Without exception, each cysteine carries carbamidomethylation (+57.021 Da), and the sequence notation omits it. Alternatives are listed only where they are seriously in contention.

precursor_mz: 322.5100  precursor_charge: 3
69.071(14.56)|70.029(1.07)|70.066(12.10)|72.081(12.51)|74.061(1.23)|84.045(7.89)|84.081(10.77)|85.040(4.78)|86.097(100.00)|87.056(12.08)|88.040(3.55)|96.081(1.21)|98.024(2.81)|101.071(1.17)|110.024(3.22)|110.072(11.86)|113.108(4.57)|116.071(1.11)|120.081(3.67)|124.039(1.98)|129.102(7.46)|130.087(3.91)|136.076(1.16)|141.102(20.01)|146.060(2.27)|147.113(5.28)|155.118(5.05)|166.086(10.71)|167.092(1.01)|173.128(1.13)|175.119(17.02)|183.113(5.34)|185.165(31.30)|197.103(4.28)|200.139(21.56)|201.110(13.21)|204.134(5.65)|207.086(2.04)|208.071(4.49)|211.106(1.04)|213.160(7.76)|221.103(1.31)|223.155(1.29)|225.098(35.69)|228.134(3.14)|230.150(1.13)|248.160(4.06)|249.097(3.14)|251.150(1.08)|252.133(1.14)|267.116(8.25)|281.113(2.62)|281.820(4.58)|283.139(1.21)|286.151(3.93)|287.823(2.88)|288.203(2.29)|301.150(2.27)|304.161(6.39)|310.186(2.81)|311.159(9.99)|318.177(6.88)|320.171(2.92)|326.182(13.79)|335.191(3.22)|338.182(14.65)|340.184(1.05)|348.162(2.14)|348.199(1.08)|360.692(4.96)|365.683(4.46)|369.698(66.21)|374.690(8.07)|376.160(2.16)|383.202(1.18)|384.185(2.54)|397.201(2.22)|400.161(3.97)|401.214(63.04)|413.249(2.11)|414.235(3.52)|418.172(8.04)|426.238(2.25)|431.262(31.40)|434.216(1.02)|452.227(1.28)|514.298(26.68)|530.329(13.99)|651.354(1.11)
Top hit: NISHIPER (confident)
Theoretical neutral mass: 964.5090 Da | Explained intensity: 59% | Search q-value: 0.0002 | Species: Homo sapiens | Measured neutral mass: 964.508 Da | Order taken from the database: none
Matched peaks: 86.097 [imm L/I], 369.698 [y6++], 401.214 [y3+], 225.098 [internal SH], 514.298 [y4+], 200.139 [a2+], 175.119 [y1+], 338.182 [internal ISH], 326.182 [y5++], 201.110 [y3++], 70.066 [imm P], 87.056 [a1+], 110.072 [imm H], 84.045 [imm E-H2O], 304.161 [y2+], 360.692 [y6-H2O++], 197.103 [internal SH-CO], 286.151 [y2-H2O+], 228.134 [b2+], 320.171 [internal ISH-H2O], 384.185 [y3-NH3+], 426.238 [y7++], 207.086 [internal SH-H2O], 223.155 [internal HI-CO], 452.227 [b4+], 383.202 [y3-H2O+], 651.354 [y5+], 251.150 [internal HI], 340.184 [internal IPE], 211.106 [b2-NH3+], 434.216 [b4-H2O+]

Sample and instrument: Species of origin: Homo sapiens. Sample conditions: strain: HEK293T; material: cells; genotype: FLAG-KAP1 overexpression. Protein digestion was performed with trypsin. Measured on Q Exactive (HCD).